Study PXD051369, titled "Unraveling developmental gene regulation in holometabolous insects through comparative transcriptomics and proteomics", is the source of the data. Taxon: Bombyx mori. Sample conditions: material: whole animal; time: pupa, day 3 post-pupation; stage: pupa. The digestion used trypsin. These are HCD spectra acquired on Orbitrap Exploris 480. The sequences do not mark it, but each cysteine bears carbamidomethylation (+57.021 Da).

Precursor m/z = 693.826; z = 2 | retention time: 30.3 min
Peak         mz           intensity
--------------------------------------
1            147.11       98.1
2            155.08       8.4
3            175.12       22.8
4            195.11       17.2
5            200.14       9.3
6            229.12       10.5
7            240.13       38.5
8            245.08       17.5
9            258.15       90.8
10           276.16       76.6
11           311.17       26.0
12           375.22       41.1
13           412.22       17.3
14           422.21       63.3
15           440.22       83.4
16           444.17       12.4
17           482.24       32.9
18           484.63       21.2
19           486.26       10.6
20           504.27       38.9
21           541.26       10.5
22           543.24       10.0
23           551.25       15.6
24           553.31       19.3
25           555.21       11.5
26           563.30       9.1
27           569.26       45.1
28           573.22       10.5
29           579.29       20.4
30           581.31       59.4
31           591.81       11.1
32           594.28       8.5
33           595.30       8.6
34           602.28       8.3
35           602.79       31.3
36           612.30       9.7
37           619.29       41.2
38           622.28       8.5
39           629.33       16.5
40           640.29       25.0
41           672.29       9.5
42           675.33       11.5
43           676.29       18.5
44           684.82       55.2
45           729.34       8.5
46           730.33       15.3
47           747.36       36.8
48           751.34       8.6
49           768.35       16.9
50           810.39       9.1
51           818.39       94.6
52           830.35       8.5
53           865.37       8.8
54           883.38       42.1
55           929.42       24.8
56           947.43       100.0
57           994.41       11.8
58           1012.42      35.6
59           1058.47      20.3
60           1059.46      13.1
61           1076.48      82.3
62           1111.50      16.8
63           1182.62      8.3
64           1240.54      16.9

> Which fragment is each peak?
147.11: y1 | 276.16: y2 | 375.22: y3 | 504.27: y4 | 619.29: y5 | 747.36: y6 | 818.39: y7 | 947.43: y8 | 1076.48: y9 | 602.79: y10++ | 311.17: b3 | 440.22: b4 | 569.26: b5 | 640.29: b6 | 768.35: b7 | 883.38: b8 | 1012.42: b9 | 1111.50: b10 | 1240.54: b11 | 258.15: y2-H2O | 486.26: y4-H2O | 729.34: y6-H2O | 730.33: y6-NH3 | 929.42: y8-H2O | 1058.47: y9-H2O | 1059.46: y9-NH3 | 594.28: y10-NH3++ | 422.21: b4-H2O | 551.25: b5-H2O | 622.28: b6-H2O | 865.37: b8-H2O | 994.41: b9-H2O | 155.08: a2 | 412.22: a4 | 541.26: a5 | 612.30: a6 | 684.82: prec-H2O++ | 200.14: int AK | 229.12: int EV | 245.08: int DE

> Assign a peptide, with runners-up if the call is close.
{"(pyro)-QAKEEAQDEVEK": "very strong, 99%"}

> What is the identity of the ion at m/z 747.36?
The ion y6 gives the peak at m/z 747.36; it corresponds to the last 6 residues (QDEVEK), charge 1+.

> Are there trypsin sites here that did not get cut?
Yes: after K3 (1 in all).